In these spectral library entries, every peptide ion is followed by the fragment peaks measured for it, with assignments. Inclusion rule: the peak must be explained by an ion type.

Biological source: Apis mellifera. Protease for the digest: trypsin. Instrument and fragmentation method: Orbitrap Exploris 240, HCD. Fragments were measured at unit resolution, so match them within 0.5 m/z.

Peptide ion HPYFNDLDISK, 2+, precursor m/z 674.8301
120.2 49 imm. F
129.2 81 y(1)-H2O
136.2 100 imm. Y
147.1 83 y(1)
207.2 19 a(2)
217.2 30 b(2)-H2O or y(2)-NH3
234.2 82 y(2)
235.2 96 b(2)
347.2 31 y(3)
380.2 43 b(3)-H2O
756.4 21 b(6)-H2O
984.5 33 b(8)-H2O
Assignment confidence: confident, 99%

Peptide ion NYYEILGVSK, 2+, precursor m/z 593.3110
129.2 46 y(1)-H2O
136.1 100 imm. Y
147.2 16 y(1)
234.3 29 y(2)
250.2 85 a(2)
278.2 10 b(2)
333.2 13 y(3)
390.3 32 y(4)
441.2 11 b(3)
503.3 25 y(5)
616.5 16 y(6)
745.5 18 y(7)
746.5 9 y(7) iso1
908.5 22 y(8)
909.5 10 y(8) iso1
Assignment confidence: confident, 99%

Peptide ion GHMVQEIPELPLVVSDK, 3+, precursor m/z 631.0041
147.2 18 y(1)
195.2 35 b(2)
262.2 10 y(2)
298.2 14 a(3)
326.2 69 b(3)
349.2 36 y(3)
379.4 16 y(7)++
397.3 13 a(4)
425.3 45 b(4)
448.3 37 y(4)
547.3 29 y(5)
548.3 13 y(5) iso1
548.8 11 y(10)++
553.3 39 b(5)
554.3 19 b(5) iso1
660.5 14 y(6)
665.3 14 b(6)-NH3
682.4 98 b(6)
683.4 39 b(6) iso1
757.5 100 y(7)
758.5 48 y(7) iso1
795.5 36 b(7)
796.4 14 b(7) iso1
870.6 20 y(8)
999.7 15 y(9)
1096.7 44 y(10)
1097.7 27 y(10) iso1
Assignment confidence: confident, 99%

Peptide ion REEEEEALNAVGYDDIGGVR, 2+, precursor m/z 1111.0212
157.2 11 y(1)-H2O
175.2 34 y(1)
286.3 7 b(2)
314.3 5 y(3)-NH3
331.2 7 y(3)
371.3 17 y(4)-NH3
388.3 13 y(4)
415.3 12 b(3)
501.4 100 y(5)
502.4 33 y(5) iso1
544.3 8 b(4)
616.4 36 y(6)
645.4 5 a(5)
673.4 10 b(5)
774.4 5 a(6)
802.4 14 b(6)
856.4 7 b(7)-NH3
873.3 6 b(7)
951.5 7 y(9)
958.5 5 a(8)
1050.6 5 y(10)
1103.6 17 y(11)-H2O
1121.6 5 y(11)
1171.6 5 b(10)
1419.8 6 y(14)
1420.9 6 y(14) iso1
1605.8 9 b(14)
1721.0 12 b(15)
Assignment confidence: confident, 99%

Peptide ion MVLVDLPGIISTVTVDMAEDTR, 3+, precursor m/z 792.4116
175.2 20 y(1)
203.2 64 a(2)
213.2 23 b(2)-H2O
231.2 55 b(2)
276.3 100 y(2)
344.2 37 b(3)
373.2 17 y(3)-H2O
391.3 18 y(3)
443.2 17 b(4)
520.3 17 y(4)
558.3 19 b(5)
591.3 22 y(5)
671.4 24 b(6)
722.4 45 y(6)
723.4 16 y(6) iso1
837.4 42 y(7)
838.4 24 y(7) iso1
936.5 21 y(8)
938.5 16 b(9)
1037.5 52 y(9)
1038.6 38 y(9) iso1
1136.6 17 y(10)
1324.6 15 y(12)
Assignment confidence: confident, 99%